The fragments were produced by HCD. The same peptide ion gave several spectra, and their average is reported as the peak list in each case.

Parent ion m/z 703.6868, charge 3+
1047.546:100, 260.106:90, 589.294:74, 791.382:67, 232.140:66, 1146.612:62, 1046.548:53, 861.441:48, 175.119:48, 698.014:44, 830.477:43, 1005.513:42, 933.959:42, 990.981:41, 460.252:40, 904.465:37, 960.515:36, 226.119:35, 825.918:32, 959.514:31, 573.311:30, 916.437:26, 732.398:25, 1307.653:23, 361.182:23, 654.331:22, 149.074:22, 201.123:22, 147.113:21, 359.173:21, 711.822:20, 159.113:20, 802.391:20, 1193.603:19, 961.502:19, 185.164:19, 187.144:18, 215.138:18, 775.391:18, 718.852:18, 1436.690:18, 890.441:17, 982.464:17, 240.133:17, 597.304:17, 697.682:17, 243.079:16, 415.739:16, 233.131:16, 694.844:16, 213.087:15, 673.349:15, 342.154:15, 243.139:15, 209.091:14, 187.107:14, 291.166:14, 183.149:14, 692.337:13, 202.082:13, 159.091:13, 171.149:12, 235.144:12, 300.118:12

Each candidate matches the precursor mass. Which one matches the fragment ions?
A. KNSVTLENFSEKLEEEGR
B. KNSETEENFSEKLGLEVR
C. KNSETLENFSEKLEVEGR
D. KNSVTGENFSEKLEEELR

C, that is, KNSETLENFSEKLEVEGR.

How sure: 99%
Fragment ions:
mz,ion
175.119,y_1
187.144,int TL-CO
202.082,int NS
215.138,int TL
226.119,b_2-NH3
232.140,y_2
361.182,y_3
415.739,y_7++
460.252,y_4
589.294,y_5
597.304,y_10++
654.331,y_11++
673.349,b_6
697.682,parent-H2O+++
698.014,parent-NH3+++
718.852,y_12++
775.391,y_13++
802.391,b_7
825.918,y_14++
830.477,y_7
890.441,y_15++
916.437,b_8
933.959,y_16++
959.514,y_8
960.515,y_8 13C
961.502,y_8 13C2
982.464,y_17-NH3++
990.981,y_17++
1046.548,y_9
1193.603,y_10
1307.653,y_11
1436.690,y_12